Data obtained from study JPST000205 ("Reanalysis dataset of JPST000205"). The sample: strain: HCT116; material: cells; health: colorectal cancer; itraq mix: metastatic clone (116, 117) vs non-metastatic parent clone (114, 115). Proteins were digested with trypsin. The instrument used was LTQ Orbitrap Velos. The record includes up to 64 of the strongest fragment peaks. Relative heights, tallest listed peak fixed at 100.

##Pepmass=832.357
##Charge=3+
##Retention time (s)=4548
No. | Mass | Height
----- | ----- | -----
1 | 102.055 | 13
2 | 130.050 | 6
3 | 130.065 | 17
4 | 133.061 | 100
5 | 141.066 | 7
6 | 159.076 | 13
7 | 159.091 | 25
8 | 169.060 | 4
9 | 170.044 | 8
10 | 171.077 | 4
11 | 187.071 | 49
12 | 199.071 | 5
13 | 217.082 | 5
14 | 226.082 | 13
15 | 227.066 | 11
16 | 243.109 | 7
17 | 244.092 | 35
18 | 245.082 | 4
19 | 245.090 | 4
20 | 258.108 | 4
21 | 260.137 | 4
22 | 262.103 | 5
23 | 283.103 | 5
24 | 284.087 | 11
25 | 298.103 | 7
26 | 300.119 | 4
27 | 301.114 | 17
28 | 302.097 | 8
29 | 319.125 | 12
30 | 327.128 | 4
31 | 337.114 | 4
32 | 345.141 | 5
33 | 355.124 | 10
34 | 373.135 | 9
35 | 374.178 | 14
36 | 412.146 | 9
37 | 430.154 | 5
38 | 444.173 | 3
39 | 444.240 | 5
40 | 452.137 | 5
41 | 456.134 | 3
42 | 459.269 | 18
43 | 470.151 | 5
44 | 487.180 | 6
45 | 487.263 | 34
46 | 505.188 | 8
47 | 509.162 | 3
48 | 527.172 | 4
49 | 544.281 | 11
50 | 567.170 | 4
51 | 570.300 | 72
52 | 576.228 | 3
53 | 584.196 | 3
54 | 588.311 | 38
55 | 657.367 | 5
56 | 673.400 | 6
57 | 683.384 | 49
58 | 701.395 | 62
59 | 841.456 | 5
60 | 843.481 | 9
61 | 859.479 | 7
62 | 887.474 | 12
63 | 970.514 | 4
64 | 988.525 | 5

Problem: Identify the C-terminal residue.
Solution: Asparagine (N)

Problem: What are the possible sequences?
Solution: [+144.1021]-DNLTLWTSENQGDEGDAGEGEN
Est. probability: 99%

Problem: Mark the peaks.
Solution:
102.055  imm E
133.061  y1
159.076  int(EG-CO)
159.091  imm W
169.060  int(EG-H2O)
187.071  int(EG)
199.071  int(SE-H2O)
217.082  int(SE)
243.109  int(NQ)
244.092  y2-H2O
258.108  int(AGE)
260.137  b1
262.103  y2
301.114  y3-H2O
302.097  y3-NH3
319.125  y3
373.135  int(EGDA)
374.178  b2
430.154  y4-H2O
459.269  a3
487.180  y5-H2O
487.263  b3
505.188  y5
570.300  b4-H2O
576.228  y6
588.311  b4
673.400  a5
683.384  b5-H2O
701.395  b5
859.479  a6
887.474  b6
970.514  b7-H2O
988.525  b7

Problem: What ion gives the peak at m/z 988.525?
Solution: m/z 988.525 is assigned as b7, that is, the first 7 residues (DNLTLWT), charge 1+.